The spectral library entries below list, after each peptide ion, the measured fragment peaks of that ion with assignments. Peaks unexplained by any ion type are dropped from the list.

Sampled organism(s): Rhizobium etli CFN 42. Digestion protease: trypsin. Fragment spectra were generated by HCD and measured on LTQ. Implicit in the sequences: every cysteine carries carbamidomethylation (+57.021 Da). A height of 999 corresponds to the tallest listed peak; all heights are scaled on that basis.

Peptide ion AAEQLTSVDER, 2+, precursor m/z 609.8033
(115.087,161) a2
(143.082,250) b2
(175.120,210) y1
(201.088,69) int(AE)
(240.099,162) int(EQ-H2O)
(242.151,96) int(QL)
(258.110,201) int(EQ)
(272.125,127) b3
(304.163,359) y2
(329.147,85) int(AEQ)
(400.185,105) b4
(419.190,136) y3
(465.240,66) y8-H2O^2
(513.269,65) b5
(518.258,102) y4
(605.291,433) y5
(706.339,999) y6
(801.406,57) y7-H2O
(819.424,624) y7
(930.457,100) y8-NH3
(947.484,245) y8
(1076.521,91) y9
Confidence: almost certain

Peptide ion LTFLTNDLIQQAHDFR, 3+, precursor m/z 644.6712
(120.082,770) F immonium
(175.120,297) y1
(187.145,649) a2
(197.130,249) b2-H2O
(200.104,138) int(QA)
(215.140,479) b2
(221.130,261) int(TF-CO)
(233.166,386) int(FL-CO)
(249.125,194) int(TF)
(261.161,174) int(FL)
(322.189,827) y2
(331.127,281) int(TND)
(343.163,147) int(NDL)
(344.199,500) b3-H2O
(362.209,190) b3
(437.217,203) y3
(444.211,279) int(LTND)
(564.304,131) y9^2
(574.278,320) y4
(678.840,257) y11^2
(729.364,861) y12^2
(773.372,440) y6
(785.907,434) y13^2
(859.441,398) y14^2
(884.402,172) y7-NH3
(901.432,999) y7
(1014.517,644) y8
(1127.600,252) y9
(1242.632,155) y10
(1356.672,135) y11
(1457.718,130) y12
Confidence: almost certain